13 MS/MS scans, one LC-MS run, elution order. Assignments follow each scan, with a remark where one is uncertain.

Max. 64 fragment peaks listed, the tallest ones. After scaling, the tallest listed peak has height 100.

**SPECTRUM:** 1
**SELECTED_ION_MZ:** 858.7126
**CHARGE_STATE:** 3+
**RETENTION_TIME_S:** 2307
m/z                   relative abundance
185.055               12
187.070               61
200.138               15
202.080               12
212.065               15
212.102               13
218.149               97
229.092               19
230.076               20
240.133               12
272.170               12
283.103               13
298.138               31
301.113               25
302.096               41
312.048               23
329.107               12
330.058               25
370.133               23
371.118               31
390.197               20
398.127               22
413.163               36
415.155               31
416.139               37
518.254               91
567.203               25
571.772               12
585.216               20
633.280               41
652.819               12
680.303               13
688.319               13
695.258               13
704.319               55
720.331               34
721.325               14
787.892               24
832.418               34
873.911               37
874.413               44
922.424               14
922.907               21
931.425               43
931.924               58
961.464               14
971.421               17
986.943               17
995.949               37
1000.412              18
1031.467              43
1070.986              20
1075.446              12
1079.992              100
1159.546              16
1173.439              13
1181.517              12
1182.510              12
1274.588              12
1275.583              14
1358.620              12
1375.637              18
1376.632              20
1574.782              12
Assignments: [(187.070, "b2"), (200.138, "y2-H2O"), (202.080, "int(NN(deam)-CO)"), (218.149, "y2"), (230.076, "int(NN(deam))"), (283.103, "b3-H2O"), (298.138, "int(PAE)"), (301.113, "b3"), (302.096, "int(EDG)"), (390.197, "y4"), (398.127, "b4-H2O"), (413.163, "int(N(deam)PAE)"), (416.139, "b4"), (518.254, "y6"), (567.203, "b6-NH3"), (571.772, "y12-NH3++"), (585.216, "int(PAEDGD)"), (633.280, "y7"), (688.319, "y14++"), (695.258, "b7-H2O"), (704.319, "y8"), (787.892, "y16++"), (832.418, "y9"), (873.911, "y18++"), (874.413, "y18++ M+1"), (922.424, "y19-H2O++"), (922.907, "y19-NH3++"), (931.425, "y19++"), (931.924, "y19++ M+1"), (971.421, "b19++"), (986.943, "y20-H2O++"), (995.949, "y20++"), (1031.467, "y21++"), (1070.986, "y22-H2O++"), (1079.992, "y22++"), (1274.588, "y13"), (1275.583, "y13 M+1"), (1358.620, "y14-NH3"), (1375.637, "y14"), (1376.632, "y14 M+1"), (1574.782, "y16")]
Top hit: DANN(deam)PAEDGDAKTDQAQKADGAGDAK
Confidence in the match: low, 50%
Other candidates: DAN(deam)NPAEDGDAKTDQAQKADGAGDAK [low, 45%]; DANNPAEDGDAKTDQAQKADGAGDAK at M+1 [very low, 5%]

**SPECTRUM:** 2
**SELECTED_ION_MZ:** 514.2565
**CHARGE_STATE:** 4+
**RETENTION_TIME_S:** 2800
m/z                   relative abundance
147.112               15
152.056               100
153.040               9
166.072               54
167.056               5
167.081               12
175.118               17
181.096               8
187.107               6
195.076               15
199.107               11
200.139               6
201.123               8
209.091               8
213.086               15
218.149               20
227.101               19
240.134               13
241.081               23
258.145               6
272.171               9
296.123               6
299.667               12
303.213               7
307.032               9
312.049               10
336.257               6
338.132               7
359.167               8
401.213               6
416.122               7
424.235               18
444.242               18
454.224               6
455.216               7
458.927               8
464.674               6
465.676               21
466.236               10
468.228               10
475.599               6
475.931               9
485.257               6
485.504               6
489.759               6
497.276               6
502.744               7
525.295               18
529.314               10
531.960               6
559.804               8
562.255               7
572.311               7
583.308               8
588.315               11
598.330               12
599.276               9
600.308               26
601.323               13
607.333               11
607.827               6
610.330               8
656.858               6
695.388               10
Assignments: [(175.118, "y1"), (272.171, "y2"), (299.667, "y5++"), (497.276, "y4"), (525.295, "y9++"), (559.804, "y10-H3PO4++"), (598.330, "y5"), (610.330, "y11-H3PO4++"), (695.388, "y6")]
Top hit: RSNGLAHTS(ph)PTRPTPQPR at M+1
Confidence in the match: low, 45%
Other candidates: none found

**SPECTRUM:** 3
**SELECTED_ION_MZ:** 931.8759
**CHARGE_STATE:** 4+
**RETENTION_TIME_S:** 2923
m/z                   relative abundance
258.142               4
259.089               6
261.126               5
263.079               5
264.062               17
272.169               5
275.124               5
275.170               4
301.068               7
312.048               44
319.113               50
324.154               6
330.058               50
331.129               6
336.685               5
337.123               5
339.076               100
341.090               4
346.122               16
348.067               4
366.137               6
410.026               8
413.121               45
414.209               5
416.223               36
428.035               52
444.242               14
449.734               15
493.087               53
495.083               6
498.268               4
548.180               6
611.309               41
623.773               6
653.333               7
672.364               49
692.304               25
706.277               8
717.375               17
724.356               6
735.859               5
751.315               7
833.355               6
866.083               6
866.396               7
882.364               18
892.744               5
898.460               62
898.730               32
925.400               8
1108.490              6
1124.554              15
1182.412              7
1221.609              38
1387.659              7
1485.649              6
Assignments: -
Top hit: not identified

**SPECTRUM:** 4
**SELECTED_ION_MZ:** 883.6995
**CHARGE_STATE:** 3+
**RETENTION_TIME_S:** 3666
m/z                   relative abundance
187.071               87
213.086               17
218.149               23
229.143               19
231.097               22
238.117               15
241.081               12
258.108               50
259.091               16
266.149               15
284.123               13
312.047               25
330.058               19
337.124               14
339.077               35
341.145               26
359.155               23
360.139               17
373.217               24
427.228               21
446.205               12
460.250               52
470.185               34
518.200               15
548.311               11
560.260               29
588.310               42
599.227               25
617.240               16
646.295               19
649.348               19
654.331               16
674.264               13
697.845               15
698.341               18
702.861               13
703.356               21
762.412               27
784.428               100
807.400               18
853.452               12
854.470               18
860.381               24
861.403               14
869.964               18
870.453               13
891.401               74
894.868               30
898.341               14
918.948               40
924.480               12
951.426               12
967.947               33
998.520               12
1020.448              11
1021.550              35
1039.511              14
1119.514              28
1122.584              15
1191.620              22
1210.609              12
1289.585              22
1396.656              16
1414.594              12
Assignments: [(187.071, "b2"), (213.086, "int(TE-H2O)"), (231.097, "int(TE)"), (241.081, "int(EE-H2O)"), (258.108, "b3"), (259.091, "int(EE)"), (284.123, "int(EPG)"), (341.145, "b4-H2O"), (359.155, "b4"), (360.139, "int(TEE)"), (373.217, "y3"), (427.228, "y8-H3PO4++"), (460.250, "y4"), (470.185, "b5-H2O"), (518.200, "int(PGS(ph)PV)"), (560.260, "y10++"), (588.310, "y5"), (599.227, "b6-H2O"), (617.240, "b6"), (646.295, "int(PGS(ph)PVK)"), (784.428, "y7"), (807.400, "y15-H3PO4++"), (853.452, "y8-H3PO4"), (924.480, "y9-H3PO4"), (951.426, "y8"), (967.947, "y18-H3PO4++"), (1119.514, "y10"), (1122.584, "y11-H3PO4"), (1289.585, "y12-H3PO4")]
Top hit: DAATEEPGS(ph)PVKS(ph)TPAS(ph)PVQSPTR
Confidence in the match: moderate, 70%
Other candidates: DAATEEPGS(ph)PVKST(ph)PAS(ph)PVQSPTR [very low, 25%]
Too few site-determining ions to place the modification firmly.

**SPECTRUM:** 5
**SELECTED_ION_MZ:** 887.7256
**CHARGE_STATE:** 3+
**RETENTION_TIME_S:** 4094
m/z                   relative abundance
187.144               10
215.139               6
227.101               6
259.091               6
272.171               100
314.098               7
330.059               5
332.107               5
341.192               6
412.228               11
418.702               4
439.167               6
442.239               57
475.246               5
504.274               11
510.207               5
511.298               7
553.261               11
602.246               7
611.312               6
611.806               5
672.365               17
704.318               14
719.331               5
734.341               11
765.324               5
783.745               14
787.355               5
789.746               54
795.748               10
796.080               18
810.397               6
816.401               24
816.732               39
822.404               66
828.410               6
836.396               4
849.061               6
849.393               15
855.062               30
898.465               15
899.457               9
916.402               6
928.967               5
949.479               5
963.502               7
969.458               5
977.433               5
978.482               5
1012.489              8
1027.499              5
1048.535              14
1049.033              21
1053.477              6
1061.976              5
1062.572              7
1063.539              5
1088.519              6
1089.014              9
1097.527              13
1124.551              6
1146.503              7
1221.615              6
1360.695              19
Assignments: [(272.171, "y2"), (341.192, "y3-H3PO4"), (412.228, "y4-H3PO4"), (418.702, "b8++"), (439.167, "y3"), (442.239, "b4"), (475.246, "b9++"), (510.207, "y4"), (511.298, "y5-H3PO4"), (553.261, "y10-H3PO4++"), (602.246, "y10++"), (765.324, "y7-H3PO4"), (836.396, "b8"), (855.062, "parent-H3PO4+++"), (949.479, "b9"), (1027.499, "b19-H3PO4++"), (1062.572, "b10"), (1146.503, "b21-H3PO4++"), (1360.695, "b13-H3PO4")]
Top hit: ARVDHGAEIITQS(ph)PSRSS(ph)VAS(ph)PR
Confidence in the match: very low, 30%
Other candidates: ARVDHGAEIITQS(ph)PSRS(ph)SVAS(ph)PR [very low, 30%]; ARVDHGAEIITQS(ph)PS(ph)RSSVAS(ph)PR [very low, 20%]
Too few site-determining ions to place the modification firmly.

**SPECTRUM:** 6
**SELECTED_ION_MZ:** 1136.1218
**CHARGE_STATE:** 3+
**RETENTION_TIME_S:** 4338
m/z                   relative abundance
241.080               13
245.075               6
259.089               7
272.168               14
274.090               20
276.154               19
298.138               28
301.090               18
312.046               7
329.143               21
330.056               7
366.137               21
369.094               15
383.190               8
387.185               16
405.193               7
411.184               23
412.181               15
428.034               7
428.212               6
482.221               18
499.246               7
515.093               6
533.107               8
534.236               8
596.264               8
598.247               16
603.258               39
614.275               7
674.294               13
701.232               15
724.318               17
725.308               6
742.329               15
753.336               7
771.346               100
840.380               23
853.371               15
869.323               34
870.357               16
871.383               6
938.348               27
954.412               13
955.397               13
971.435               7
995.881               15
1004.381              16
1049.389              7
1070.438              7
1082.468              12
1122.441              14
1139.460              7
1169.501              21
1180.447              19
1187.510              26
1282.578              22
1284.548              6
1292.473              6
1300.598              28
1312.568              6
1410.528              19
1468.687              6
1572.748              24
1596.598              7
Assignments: [(241.080, "int(EE-H2O)"), (259.089, "int(EE)"), (276.154, "y2"), (298.138, "int(PAE)"), (329.143, "b3"), (387.185, "y3-H2O"), (405.193, "y3"), (411.184, "b4-NH3"), (412.181, "int(PAEN)"), (428.212, "b4"), (482.221, "b5-NH3"), (499.246, "b5"), (534.236, "y4"), (596.264, "b6-H2O"), (598.247, "int(PAENGE)"), (603.258, "y5-H3PO4"), (614.275, "b6"), (674.294, "y6-H3PO4"), (701.232, "y5"), (724.318, "b7-H2O"), (725.308, "b7-NH3"), (742.329, "b7"), (771.346, "y7-H3PO4"), (853.371, "b8-NH3"), (869.323, "y7"), (938.348, "y8-H3PO4"), (954.412, "b9-NH3"), (971.435, "b9"), (1004.381, "y18-H3PO4++"), (1169.501, "b11-H2O"), (1180.447, "y10-H3PO4"), (1187.510, "b11"), (1282.578, "b12-H2O"), (1300.598, "b12"), (1410.528, "y12-H3PO4"), (1468.687, "b14"), (1596.598, "y14-H3PO4")]
Top hit: QAEVADQQTTDLPAENGETENQS(ph)PAS(ph)EEEK at M+1
Confidence in the match: very high, 99%
Other candidates: none found

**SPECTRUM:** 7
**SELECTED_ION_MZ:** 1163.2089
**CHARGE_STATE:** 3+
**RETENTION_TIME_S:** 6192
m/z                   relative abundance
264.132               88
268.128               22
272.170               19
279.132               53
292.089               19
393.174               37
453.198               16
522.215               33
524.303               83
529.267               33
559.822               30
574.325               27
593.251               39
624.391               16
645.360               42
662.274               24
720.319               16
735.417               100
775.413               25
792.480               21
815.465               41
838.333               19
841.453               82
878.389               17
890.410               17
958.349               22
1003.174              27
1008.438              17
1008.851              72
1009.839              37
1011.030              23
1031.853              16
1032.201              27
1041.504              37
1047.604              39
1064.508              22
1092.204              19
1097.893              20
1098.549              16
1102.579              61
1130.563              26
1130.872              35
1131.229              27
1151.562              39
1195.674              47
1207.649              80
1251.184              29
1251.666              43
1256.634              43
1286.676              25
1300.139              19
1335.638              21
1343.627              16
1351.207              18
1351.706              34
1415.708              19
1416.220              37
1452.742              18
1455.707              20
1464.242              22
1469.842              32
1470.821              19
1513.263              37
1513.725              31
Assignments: [(268.128, "b3-H3PO4"), (272.170, "y2"), (453.198, "int(PPEE)"), (524.303, "y10++"), (559.822, "y11++"), (624.391, "y5"), (720.319, "b7-H3PO4"), (735.417, "y14++"), (792.480, "y7"), (841.453, "y16++"), (958.349, "b9-H3PO4"), (1011.030, "y20-NH3++"), (1041.504, "y30+++"), (1047.604, "y10"), (1102.579, "y22-H2O++"), (1207.649, "y24-H2O++"), (1286.676, "y26-H3PO4++"), (1300.139, "y25++"), (1351.207, "y27-H3PO4++"), (1351.706, "y27-H3PO4++ M+1"), (1415.708, "y28-H3PO4++"), (1416.220, "y28-H3PO4++ M+1"), (1455.707, "y28-H2O++"), (1464.242, "y29-H3PO4++")]
Top hit: T(ph)PSPPEEAS(ph)PLPSPTASPN(deam)HTLAPASPAPVRPR
Confidence in the match: high, 90%
Other candidates: none found

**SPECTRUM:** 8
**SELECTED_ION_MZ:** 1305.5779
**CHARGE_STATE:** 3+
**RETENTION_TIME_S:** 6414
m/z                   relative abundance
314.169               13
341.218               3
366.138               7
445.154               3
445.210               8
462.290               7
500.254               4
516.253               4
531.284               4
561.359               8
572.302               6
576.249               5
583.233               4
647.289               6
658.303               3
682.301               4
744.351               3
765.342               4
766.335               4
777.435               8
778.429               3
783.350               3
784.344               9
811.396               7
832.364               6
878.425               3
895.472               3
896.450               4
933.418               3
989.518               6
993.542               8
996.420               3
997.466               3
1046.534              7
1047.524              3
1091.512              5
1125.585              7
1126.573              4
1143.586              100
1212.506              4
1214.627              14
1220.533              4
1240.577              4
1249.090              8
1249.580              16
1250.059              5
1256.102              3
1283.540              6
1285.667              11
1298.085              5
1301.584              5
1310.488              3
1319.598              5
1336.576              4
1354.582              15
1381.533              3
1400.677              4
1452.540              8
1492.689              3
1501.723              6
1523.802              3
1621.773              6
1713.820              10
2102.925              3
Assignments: [(314.169, "b3"), (445.210, "b4"), (462.290, "y4"), (561.359, "y5"), (572.302, "y11++"), (576.249, "b5"), (583.233, "int(PGPDTD)"), (647.289, "b6"), (658.303, "int(PSKESE)"), (777.435, "y7"), (832.364, "b8"), (933.418, "b9"), (989.518, "y9"), (1046.534, "y10"), (1125.585, "y11-H2O"), (1126.573, "y11-NH3"), (1143.586, "y11"), (1214.627, "y12"), (1220.533, "b12"), (1249.090, "y25-H3PO4++"), (1285.667, "y13"), (1298.085, "y25++"), (1301.584, "b13-H2O"), (1319.598, "b13"), (1400.677, "y14"), (1492.689, "y30-H3PO4++"), (1501.723, "y15"), (1713.820, "y17"), (2102.925, "b21-H3PO4")]
Top hit: ALEMMAGQTTDAVPSKESEGS(ph)PDTDAAPGPDTDVTLTK at M+1
Confidence in the match: low, 60%
Other candidates: ALEMMAGQTTDAVPSKES(ph)EGSPDTDAAPGPDTDVTLTK at M+1 [very low, 20%]; ALEMMAGQTTDAVPS(ph)KESEGSPDTDAAPGPDTDVTLTK at M+1 [very low, 15%]
Too few site-determining ions to place the modification firmly.

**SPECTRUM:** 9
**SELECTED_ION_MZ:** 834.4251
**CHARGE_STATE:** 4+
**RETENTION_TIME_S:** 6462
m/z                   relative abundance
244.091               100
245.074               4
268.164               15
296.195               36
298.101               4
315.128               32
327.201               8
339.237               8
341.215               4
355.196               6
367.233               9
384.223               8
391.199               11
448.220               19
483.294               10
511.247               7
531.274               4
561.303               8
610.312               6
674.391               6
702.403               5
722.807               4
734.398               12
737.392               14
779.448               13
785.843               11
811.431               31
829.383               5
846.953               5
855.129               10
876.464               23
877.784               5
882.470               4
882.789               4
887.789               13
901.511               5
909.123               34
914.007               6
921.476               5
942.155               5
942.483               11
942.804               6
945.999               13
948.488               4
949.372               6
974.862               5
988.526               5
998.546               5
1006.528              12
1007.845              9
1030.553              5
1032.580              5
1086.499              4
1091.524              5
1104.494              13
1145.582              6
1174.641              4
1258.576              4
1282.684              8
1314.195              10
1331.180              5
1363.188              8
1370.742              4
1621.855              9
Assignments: [(244.091, "b2"), (245.074, "int(DQ(deam))"), (268.164, "int(APV)"), (296.195, "int(PVV)"), (298.101, "b3-NH3"), (315.128, "b3"), (327.201, "y3-CH4SO"), (341.215, "int(GAVL)"), (367.233, "int(APVV)"), (384.223, "y4-CH4SO"), (391.199, "y3"), (448.220, "y4"), (511.247, "b5"), (561.303, "y5"), (610.312, "b6"), (674.391, "y6"), (734.398, "y14++"), (811.431, "y16++"), (846.953, "y17++"), (901.511, "y9"), (909.123, "y27+++"), (942.155, "y28+++"), (942.483, "y28+++ M+1"), (945.999, "y19++"), (1030.553, "y10"), (1145.582, "y11"), (1314.195, "y27-H3PO4++"), (1331.180, "y27-CH4SO++"), (1363.188, "y27++"), (1370.742, "y13"), (1621.855, "y16")]
Top hit: DQAPVVPGS(ph)LKGQSPTAPGPPKDQ(deam)GAVLLGPM(ox)K
Confidence in the match: high, 90%
Other candidates: none found

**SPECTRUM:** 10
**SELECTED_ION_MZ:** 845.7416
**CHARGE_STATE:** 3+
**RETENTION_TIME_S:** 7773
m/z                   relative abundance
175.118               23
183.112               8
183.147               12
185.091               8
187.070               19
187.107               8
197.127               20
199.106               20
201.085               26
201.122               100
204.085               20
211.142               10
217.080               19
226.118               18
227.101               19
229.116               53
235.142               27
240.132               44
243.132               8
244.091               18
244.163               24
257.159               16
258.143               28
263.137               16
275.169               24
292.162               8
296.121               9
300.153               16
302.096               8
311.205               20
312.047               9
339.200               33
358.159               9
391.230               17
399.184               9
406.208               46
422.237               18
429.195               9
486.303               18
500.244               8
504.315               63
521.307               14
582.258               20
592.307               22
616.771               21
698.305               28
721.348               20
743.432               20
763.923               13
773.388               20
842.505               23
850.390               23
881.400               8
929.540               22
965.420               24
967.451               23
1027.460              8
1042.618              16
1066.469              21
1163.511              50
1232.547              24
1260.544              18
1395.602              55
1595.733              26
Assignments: [(235.142, "a2"), (240.132, "int(PAA)"), (257.159, "y2-H2O"), (258.143, "y2-NH3"), (263.137, "b2"), (275.169, "y2"), (339.200, "int(PAAV)"), (391.230, "b3"), (406.208, "y3"), (486.303, "b4-H2O"), (504.315, "b4"), (582.258, "y10++"), (592.307, "y5"), (616.771, "y11-H2O++"), (721.348, "y6"), (743.432, "b7"), (842.505, "b8"), (850.390, "y7"), (929.540, "b9"), (965.420, "y8"), (1042.618, "b10"), (1066.469, "y9"), (1163.511, "y10"), (1232.547, "y11-H2O")]
Top hit: VYKLPAAVSLY(ph)SPTDEQ(deam)SVMQK
Confidence in the match: high, 90%
Other candidates: none found

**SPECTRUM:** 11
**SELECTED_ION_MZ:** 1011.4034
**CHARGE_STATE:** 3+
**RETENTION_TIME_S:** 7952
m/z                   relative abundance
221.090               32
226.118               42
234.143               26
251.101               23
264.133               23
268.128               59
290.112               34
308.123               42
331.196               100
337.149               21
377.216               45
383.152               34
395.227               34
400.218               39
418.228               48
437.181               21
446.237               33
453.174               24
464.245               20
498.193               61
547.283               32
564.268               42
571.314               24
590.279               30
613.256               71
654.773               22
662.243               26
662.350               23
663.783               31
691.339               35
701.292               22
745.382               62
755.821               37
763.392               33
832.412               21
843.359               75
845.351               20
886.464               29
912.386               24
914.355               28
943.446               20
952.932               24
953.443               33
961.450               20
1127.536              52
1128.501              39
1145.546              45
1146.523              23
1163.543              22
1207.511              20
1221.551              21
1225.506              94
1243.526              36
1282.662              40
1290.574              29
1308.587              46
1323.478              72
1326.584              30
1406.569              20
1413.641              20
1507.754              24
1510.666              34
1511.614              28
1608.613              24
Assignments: [(221.090, "b2"), (234.143, "y2"), (251.101, "int(YS)"), (290.112, "b3-H2O"), (308.123, "b3"), (331.196, "y3"), (395.227, "int(SPPL)"), (400.218, "y4-H3PO4"), (453.174, "b4-H2O"), (498.193, "y4"), (547.283, "y5-H3PO4"), (613.256, "y11-H3PO4++"), (662.243, "y11++"), (663.783, "y12-H3PO4++"), (701.292, "b6-H2O"), (745.382, "y7-H3PO4"), (755.821, "y14-H3PO4++"), (832.412, "y8-H3PO4"), (843.359, "y7"), (912.386, "y8-H2O"), (952.932, "y18-H3PO4++"), (953.443, "y18-H3PO4++ M+1"), (961.450, "y9-H3PO4"), (1225.506, "y11-H3PO4"), (1323.478, "y11"), (1326.584, "b13-H3PO4"), (1510.666, "b15-H3PO4"), (1608.613, "y14")]
Top hit: GYSYFTGS(ph)SPPLSPSTPS(ph)ESPTFS(ph)PSK
Confidence in the match: high, 95%
Other candidates: none found

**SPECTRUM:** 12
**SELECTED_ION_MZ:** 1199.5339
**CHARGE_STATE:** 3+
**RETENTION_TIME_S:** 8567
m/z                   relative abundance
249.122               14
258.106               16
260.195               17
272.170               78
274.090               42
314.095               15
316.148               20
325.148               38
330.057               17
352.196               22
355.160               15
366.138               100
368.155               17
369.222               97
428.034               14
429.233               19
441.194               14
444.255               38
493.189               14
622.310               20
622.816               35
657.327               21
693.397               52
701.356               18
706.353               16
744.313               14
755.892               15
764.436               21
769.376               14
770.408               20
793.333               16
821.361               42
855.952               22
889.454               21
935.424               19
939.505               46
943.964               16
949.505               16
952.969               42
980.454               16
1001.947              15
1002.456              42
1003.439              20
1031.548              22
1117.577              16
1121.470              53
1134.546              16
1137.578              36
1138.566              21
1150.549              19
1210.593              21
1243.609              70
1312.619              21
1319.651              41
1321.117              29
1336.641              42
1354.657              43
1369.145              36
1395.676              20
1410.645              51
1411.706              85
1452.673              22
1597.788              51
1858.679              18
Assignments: [(249.122, "b2"), (272.170, "y2"), (366.138, "int(VVS(ph))"), (444.255, "y4"), (622.310, "y11++"), (622.816, "y11++ M+1"), (701.356, "y6"), (706.353, "y13-H3PO4++"), (755.892, "y14-H3PO4++"), (855.952, "y16-H3PO4++"), (1031.548, "y9"), (1243.609, "y11"), (1319.651, "y25-H3PO4++"), (1410.645, "y12"), (1411.706, "y13-H3PO4"), (1597.788, "y15-H3PO4")]
Top hit: FTDQSLS(ph)PEDAESLSVLSVVS(ph)PDTTKQEATPR at M+2
Confidence in the match: very low, 35%
Other candidates: FTDQ(deam)S(ph)LSPEDAESLSVLSVVS(ph)PDTTKQEATPR at M+1 [very low, 30%]; FTDQS(ph)LSPEDAESLSVLSVVS(ph)PDTTKQEATPR at M+2 [very low, 15%]

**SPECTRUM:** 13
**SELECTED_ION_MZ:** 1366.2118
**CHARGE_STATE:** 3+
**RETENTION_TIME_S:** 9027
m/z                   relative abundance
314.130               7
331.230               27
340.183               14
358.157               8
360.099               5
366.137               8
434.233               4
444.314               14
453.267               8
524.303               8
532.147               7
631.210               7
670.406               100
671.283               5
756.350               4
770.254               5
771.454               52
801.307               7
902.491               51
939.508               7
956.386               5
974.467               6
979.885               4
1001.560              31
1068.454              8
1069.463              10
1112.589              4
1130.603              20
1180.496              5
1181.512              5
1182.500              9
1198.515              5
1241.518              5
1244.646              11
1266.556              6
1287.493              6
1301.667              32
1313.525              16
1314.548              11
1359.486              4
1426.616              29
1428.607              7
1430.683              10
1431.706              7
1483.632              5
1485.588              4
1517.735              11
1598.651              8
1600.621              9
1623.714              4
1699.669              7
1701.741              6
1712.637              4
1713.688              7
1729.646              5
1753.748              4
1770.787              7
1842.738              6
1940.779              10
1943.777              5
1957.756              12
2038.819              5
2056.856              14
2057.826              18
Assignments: [(314.130, "int(PDT)"), (331.230, "y3"), (340.183, "int(PEI)"), (358.157, "b3"), (360.099, "int(DDE)"), (444.314, "y4"), (453.267, "int(PEIL)"), (524.303, "int(PEILA)"), (670.406, "y6"), (671.283, "b6"), (771.454, "y7"), (902.491, "y8"), (1001.560, "y9"), (1068.454, "b9"), (1069.463, "b9 M+1"), (1112.589, "y10-H2O"), (1130.603, "y10"), (1182.500, "b10"), (1244.646, "y11"), (1301.667, "y12"), (1313.525, "b11"), (1426.616, "b12"), (1483.632, "b13"), (1598.651, "b14"), (1713.688, "b15"), (1842.738, "b16"), (1957.756, "b17"), (2038.819, "b18-H2O")]
Top hit: IDEPDTPYHNMIGDDEDVC(cam)S(ph)DS(ph)EGNEVMTPEILAK at M+1
Confidence in the match: very high, 99%
Other candidates: none found

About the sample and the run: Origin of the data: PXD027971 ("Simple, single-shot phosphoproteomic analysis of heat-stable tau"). The study covers Macaca mulatta and Rattus norvegicus. Digestion of the proteins employed trypsin. The experiment used Q Exactive as its mass spectrometer.